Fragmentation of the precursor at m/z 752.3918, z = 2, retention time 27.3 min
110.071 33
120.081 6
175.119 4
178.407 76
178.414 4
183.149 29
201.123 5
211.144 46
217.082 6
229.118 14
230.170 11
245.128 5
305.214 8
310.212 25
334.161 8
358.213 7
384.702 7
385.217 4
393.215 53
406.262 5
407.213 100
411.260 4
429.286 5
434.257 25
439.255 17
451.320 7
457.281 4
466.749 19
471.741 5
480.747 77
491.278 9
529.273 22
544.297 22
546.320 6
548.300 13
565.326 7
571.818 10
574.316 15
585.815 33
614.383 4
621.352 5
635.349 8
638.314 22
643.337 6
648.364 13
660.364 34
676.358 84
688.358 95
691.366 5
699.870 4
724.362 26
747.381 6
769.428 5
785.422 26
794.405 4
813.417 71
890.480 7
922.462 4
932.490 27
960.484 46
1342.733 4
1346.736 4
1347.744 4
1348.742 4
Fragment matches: 110.071 Imm-H; 120.081 Imm-F; 217.082 y2-H2O; 305.214 whole tag; 310.212 PLV internal; 334.161 y3; 358.213 FPL internal; 406.262 a1; 434.257 b1; 439.255 PLVE internal; 457.281 FPLV internal; 471.741 b5-H2O(2+); 480.747 b5(2+); 529.273 b6(2+); 544.297 y5; 548.300 b2; 585.815 b7(2+); 635.349 b8(2+); 648.364 a3; 676.358 b3; 691.366 y6; 699.870 b9(2+); 785.422 a4; 813.417 b4; 932.490 a5; 960.484 b5
Best match: [TMTpro]-ENQHFPLVES
Confidence: very high, 99%
Mods: a TMTpro tag on the N-terminus | Monoisotopic mass: 1502.7690 Da | Precursor mass error: +0.0 ppm | Share of listed intensity explained: 47% | Backbone bonds with an ion: 9 of 9 | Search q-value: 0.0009 | Species: Homo sapiens | Order not fixed by the main ion series: none

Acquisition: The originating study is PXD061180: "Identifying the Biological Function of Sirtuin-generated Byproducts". The biological material was derived from Homo sapiens. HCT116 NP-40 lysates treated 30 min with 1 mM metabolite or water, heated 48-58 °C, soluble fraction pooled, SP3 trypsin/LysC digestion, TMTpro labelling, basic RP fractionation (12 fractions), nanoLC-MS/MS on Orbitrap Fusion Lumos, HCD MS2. Recorded for this sample: strain: HCT116; material: cell lysate; extract: soluble fraction after 48-58 °C heat gradient; multiplexed treatments: water control, O-acetyl-ADP-ribose, ADP-ribose, nicotinamide, NAD, AMP (1 mM each). Protein digestion was performed with trypsin. Setup: Orbitrap Fusion Lumos, HCD.